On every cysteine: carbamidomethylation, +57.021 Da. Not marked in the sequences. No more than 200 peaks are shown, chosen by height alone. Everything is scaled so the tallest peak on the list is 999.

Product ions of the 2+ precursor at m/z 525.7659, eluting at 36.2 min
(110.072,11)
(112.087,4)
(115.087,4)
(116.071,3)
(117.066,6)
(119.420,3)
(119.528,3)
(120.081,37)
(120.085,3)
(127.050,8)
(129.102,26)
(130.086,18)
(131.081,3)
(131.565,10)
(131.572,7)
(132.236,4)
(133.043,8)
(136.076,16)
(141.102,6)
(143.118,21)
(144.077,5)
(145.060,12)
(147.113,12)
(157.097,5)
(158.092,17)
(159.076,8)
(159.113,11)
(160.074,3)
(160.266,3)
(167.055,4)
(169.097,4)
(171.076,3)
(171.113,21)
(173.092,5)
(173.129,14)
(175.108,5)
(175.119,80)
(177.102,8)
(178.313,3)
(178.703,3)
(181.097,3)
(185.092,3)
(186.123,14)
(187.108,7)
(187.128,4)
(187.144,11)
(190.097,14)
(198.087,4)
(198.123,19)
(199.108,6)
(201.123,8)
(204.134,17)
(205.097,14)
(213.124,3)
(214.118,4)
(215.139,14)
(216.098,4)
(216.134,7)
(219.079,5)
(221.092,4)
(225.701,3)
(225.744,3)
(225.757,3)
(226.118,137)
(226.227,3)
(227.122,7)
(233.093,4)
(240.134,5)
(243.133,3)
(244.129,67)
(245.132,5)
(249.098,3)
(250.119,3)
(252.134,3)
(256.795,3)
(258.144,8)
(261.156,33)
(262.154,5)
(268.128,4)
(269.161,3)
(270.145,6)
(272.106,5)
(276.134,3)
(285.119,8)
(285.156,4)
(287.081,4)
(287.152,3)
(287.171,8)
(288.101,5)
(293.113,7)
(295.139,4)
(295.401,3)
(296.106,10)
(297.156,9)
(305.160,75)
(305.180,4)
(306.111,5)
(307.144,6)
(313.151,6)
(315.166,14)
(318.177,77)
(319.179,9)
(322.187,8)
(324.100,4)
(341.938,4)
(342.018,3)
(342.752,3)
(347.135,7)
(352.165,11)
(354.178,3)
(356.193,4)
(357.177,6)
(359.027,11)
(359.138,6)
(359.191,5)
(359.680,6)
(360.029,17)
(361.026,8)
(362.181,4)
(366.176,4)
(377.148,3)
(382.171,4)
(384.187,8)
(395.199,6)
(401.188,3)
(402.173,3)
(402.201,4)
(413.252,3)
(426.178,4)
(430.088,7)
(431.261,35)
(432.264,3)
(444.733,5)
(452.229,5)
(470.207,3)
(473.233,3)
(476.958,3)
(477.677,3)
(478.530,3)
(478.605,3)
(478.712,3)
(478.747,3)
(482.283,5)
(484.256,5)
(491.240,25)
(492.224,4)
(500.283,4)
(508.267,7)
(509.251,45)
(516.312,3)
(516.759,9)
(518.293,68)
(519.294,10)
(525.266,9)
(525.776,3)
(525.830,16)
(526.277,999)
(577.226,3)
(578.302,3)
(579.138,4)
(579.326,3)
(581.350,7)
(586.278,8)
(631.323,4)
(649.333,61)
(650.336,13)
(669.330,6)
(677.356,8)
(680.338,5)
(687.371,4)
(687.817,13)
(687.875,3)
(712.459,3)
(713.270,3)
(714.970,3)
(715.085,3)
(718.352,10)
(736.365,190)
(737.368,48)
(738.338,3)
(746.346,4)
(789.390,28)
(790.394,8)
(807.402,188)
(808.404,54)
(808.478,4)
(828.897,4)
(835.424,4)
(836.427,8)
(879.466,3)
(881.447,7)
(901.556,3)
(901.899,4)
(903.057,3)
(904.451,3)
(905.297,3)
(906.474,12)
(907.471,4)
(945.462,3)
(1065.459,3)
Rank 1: GSVASMSLGGGK (0.99)
Calculated mass: 1049.5175 Da
Precursor mass error: -0.3 ppm
Species: Phaffia rhodozyma
Measured neutral mass: 1049.517 Da
Stretches of unproven order: G1-S2
Identified fragments: y8 736.365 | y9 807.402 | b3-H2O 226.118 | y4 318.177 | y6 518.293 | b3 244.129 | y7 649.333 | y9 M+1 808.404 | y8 M+1 737.368 | y5 431.261 | y3 261.156 | y9-H2O 789.390 | y1-H2O 129.102 | internal-VA 171.113 | internal-VA-CO 143.118 | y1-NH3 130.086 | y2 204.134 | b4 315.166 | internal-SL-CO 173.129 | y2-H2O 186.123 | y7 M+1 650.336 | y10 906.474 | y1 147.113 | b2 145.060 | y8-H2O 718.352 | y6 M+1 519.294 | parent-H2O++ 516.759 | b4-H2O 297.156 | y4 M+1 319.179 | internal-AS 159.076 | a4 287.171 | b2-H2O 127.050 | b5-H2O 384.187 | internal-SVA 258.144 | y9-H2O M+1 790.394 | internal-SL 201.123 | b3-H2O M+1 227.122 | a3 216.134 | y2-NH3 187.108 | a2 117.066 | y9-H2O++ 395.199 | y8-H2O++ 359.680 | y10-H2O++ 444.733 | internal-SMS-H2O 288.101 | internal-SMS 306.111 | b3 M+1 245.132 | internal-SVA-H2O 240.134 | internal-SM 219.079 | b5 402.201 | y10 M+1 907.471 | y2-H2O M+1 187.128 | y6-H2O 500.283 | internal-LGGG 285.156 | y7-H2O 631.323 | internal-ASMS 377.148 | internal-AS-CO 131.081 | y5 M+1 432.264
Probably co-isolated: LENIVAVHR/2 at m/z 525.81, with y1 175.119 | b2 243.133 | b3 357.177 | y4 482.283 | y5 581.350 | y7 808.478

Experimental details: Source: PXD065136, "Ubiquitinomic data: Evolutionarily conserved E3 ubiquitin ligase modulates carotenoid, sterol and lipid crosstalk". Taxonomy: Phaffia rhodozyma. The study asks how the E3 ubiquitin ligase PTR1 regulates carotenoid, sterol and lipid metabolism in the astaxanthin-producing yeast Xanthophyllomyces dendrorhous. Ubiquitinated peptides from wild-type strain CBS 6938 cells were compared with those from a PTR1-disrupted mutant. Proteins were extracted from 12 h cultures in urea buffer, alkylated with iodoacetamide, digested with trypsin and desalted on C18. K-ε-GG peptides were enriched by antibody. Analysis used nanoLC C18 on a Q Exactive HF-X in positive mode, DDA top20 with HCD. Sample conditions: strain: CBS 6938; genotype: wild type; material: cells; time: 12 h culture; extract: K-ε-GG ubiquitin remnant peptide enrichment. The sample was digested using trypsin. The instrument in this experiment was Q Exactive HF-X; ions were fragmented by HCD.